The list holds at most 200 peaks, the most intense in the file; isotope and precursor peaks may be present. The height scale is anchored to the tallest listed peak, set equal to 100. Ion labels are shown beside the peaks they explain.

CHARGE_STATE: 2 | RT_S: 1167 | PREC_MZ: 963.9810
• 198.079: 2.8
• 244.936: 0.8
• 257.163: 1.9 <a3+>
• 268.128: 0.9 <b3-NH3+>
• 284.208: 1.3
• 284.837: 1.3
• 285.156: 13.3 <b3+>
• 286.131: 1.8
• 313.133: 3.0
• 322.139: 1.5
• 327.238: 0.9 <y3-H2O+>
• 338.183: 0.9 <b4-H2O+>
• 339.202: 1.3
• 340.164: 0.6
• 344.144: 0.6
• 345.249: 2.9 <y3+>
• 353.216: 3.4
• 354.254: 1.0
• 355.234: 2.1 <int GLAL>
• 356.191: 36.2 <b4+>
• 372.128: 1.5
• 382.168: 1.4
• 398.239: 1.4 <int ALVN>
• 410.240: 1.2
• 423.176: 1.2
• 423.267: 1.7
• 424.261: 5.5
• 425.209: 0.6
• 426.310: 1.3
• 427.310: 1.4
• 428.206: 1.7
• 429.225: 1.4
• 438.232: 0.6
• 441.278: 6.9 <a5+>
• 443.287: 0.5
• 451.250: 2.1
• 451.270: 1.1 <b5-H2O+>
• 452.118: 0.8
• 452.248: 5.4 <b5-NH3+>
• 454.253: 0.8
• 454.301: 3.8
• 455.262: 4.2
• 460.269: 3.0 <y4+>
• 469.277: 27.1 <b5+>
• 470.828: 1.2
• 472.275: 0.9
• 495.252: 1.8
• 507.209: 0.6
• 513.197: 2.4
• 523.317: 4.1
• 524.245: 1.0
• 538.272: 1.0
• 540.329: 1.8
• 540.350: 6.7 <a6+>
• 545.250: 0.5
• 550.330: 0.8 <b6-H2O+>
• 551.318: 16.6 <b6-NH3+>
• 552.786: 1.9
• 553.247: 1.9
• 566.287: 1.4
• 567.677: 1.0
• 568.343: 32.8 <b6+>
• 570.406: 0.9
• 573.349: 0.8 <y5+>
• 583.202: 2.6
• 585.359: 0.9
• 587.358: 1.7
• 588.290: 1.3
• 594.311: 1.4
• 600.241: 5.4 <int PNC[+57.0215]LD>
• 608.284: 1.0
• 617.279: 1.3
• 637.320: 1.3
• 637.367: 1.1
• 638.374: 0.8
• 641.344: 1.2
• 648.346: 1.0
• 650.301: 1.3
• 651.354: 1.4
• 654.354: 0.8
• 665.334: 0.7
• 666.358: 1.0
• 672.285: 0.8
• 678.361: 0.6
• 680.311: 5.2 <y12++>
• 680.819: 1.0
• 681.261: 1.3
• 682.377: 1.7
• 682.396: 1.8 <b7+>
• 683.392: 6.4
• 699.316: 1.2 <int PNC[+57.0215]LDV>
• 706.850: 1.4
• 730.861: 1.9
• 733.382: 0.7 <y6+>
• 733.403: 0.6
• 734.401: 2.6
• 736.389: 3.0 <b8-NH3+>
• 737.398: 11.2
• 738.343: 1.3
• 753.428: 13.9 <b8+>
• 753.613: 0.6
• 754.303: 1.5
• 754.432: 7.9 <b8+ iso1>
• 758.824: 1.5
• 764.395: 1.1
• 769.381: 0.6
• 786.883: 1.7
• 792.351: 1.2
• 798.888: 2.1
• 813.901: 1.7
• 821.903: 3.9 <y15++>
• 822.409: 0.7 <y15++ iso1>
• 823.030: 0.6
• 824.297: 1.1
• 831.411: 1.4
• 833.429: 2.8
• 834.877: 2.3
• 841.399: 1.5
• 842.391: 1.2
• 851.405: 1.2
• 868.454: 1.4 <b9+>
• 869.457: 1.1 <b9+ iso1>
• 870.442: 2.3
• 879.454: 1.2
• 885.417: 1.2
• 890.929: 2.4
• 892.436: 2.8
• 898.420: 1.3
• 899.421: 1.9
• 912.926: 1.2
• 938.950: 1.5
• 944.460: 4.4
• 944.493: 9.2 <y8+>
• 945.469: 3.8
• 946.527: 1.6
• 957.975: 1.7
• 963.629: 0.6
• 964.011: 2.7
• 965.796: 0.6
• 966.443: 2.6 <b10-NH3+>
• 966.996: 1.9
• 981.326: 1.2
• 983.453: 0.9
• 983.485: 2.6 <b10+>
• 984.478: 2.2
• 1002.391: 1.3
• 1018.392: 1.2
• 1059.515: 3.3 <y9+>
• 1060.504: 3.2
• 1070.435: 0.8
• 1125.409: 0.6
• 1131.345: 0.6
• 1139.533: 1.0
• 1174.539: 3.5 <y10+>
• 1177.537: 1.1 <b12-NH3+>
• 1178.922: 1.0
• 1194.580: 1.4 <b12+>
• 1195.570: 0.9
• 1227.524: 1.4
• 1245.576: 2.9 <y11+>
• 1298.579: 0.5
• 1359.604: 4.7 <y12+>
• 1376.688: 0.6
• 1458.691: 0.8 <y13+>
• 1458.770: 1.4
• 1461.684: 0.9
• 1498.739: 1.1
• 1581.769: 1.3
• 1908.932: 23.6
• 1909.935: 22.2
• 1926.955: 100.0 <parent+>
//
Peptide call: NGLALVNADDPNC[+57.0215]LDVVK
Certainty: 0.99
Mass error: -2.2 ppm; Explained intensity: 58%; Bonds covered: 12 of 17; Organism: Akkermansia muciniphila; Residues whose order the peaks leave open: N1-L3, P11-N12, V16-K18

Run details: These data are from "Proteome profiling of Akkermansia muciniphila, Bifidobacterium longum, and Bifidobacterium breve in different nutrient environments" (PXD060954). Species: Akkermansia muciniphila ATCC BAA-835. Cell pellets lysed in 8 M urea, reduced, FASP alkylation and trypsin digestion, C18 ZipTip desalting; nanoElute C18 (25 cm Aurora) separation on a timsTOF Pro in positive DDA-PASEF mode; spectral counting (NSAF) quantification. Recorded for this sample: strain: ATCC BAA-835; treatment: monoculture; medium: BHI base medium; material: cell pellet; time: 24 h. For digestion, trypsin was used. Spectra from timsTOF Pro.